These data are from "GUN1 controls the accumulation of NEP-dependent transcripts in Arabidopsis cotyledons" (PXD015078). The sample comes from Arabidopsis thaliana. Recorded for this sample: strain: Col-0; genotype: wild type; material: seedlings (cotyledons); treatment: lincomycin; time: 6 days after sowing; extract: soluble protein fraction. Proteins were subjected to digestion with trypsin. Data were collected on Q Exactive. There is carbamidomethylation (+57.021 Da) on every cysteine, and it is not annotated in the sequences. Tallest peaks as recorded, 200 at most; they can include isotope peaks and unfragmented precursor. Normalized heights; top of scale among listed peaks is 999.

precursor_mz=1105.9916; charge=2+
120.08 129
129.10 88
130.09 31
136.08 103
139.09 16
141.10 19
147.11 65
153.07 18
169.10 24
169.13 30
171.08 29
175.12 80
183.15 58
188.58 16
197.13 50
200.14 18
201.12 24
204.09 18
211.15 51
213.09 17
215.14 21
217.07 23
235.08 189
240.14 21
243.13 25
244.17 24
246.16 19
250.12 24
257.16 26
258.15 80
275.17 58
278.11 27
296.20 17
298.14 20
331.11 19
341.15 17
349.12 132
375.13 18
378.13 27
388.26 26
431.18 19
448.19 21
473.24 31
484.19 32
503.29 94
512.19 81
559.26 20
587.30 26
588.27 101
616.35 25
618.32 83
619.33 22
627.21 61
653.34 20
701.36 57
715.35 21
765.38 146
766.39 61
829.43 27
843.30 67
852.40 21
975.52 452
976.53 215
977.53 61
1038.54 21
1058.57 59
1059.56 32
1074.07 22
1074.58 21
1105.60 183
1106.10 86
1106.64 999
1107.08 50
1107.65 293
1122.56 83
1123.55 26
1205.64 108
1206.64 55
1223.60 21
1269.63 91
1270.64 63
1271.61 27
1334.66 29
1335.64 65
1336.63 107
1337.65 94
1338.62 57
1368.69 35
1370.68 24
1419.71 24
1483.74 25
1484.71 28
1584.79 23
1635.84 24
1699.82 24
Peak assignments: 147.11 -> y1 +K, 275.17 -> y2 +Q, 388.26 -> y3 +I, 503.29 -> y4 +D, 618.32 -> y5 +D, 765.38 -> y6 +F, 975.52 -> y8 +PI, 1122.56 -> y9 +M[Oxidation], 1269.63 -> y10 +F, 1368.69 -> y11 +V, 1483.74 -> y12 +D, 1584.79 -> y13 +T, 1699.82 -> y14 +D, 235.08 -> b2 +M[Oxidation]S, 349.12 -> b3 +N, 512.19 -> b4 +Y, 627.21 -> b5 +D, 843.30 -> b7 +TD, 129.10 -> y1-H2O, 130.09 -> y1-NH3, 257.16 -> y2-H2O, 258.15 -> y2-NH3, 171.08 -> b2-CH4SO, 217.07 -> b2-H2O, 331.11 -> b3-H2O, 448.19 -> b4-CH4SO, 484.19 -> a4, 183.15 -> internal-PI-CO, 211.15 -> internal-PI, 250.12 -> internal-NY-CO, 278.11 -> internal-NY, 378.13 -> internal-FDD, 431.18 -> internal-DTDV, 473.24 -> internal-PIFD, 588.27 -> internal-PIFDD, 701.36 -> internal-PIFDDI, 120.08 -> imm(F), 136.08 -> imm(Y), 619.33 -> y5 iso1, 766.39 -> y6 iso1, 976.53 -> y8 iso1, 977.53 -> y8 iso2, 1270.64 -> y10 iso1
Leading candidate: M[Oxidation]SNYDTDVFM[Oxidation]PIFDDIQK [0.99]
Elemental formula: C97H143N21O34S2 | Error: +6.3 ppm | Bond coverage: 15 of 17 | Measured neutral mass: 2209.969 Da | Residues whose order the peaks leave open: M1-S2, P11-I12